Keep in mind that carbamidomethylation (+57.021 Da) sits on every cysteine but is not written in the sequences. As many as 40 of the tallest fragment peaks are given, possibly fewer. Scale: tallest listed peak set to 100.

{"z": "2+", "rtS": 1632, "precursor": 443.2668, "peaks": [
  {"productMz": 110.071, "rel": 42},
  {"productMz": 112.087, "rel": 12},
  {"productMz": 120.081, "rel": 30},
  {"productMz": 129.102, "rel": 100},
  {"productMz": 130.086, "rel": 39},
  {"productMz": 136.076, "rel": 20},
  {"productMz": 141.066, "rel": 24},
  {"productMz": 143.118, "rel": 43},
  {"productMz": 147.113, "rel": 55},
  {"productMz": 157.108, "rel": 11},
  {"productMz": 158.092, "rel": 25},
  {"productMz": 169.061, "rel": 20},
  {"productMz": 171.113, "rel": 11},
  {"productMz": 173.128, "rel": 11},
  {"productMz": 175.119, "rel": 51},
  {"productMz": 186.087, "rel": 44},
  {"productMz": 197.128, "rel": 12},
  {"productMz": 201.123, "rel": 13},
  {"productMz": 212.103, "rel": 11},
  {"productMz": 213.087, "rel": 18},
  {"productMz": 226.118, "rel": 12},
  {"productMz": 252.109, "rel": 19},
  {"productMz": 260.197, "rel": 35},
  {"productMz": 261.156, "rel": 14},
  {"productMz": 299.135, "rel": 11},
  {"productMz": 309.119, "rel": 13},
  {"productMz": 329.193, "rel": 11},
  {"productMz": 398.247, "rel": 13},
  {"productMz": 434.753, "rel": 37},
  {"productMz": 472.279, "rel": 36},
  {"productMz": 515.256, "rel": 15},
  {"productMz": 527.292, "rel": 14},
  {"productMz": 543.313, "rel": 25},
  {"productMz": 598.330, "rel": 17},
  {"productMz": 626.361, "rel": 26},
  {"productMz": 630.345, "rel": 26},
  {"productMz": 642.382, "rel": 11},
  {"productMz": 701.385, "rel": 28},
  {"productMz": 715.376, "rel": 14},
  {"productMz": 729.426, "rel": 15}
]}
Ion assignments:
| m/z | ion |
|---|---|
| 112.087 | imm(R-NH3) |
| 157.108 | y1-H2O |
| 158.092 | y1-NH3 |
| 175.119 | y1 |
| 398.247 | b3 |
| 434.753 | prec-NH3 2+ |
| 527.292 | b4 |
| 598.330 | b5 |
| 729.426 | y6 |
Ranking:
#1 RQLEALR	0.95
Mods: none
Elemental formula: C37H68N14O11
Calculated mass: 884.5192 Da
Error: -0.2 ppm
Intensity explained: 20%
Cleavages seen: 5 of 6
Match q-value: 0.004
Protein: Aldehyde dehydrogenase (ALDH3A2, A0A3Q1LV44)
Protein positions: 25-31
Taxon: Bos taurus
Measured neutral mass: 884.519 Da
Order not shown by the fragments: Q2-L3

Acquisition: Sample: Bos taurus. Recorded for this sample: material: rod outer segment membranes. Protein cleavage by trypsin. Precursors were fragmented using HCD; instrument: Orbitrap Exploris 480.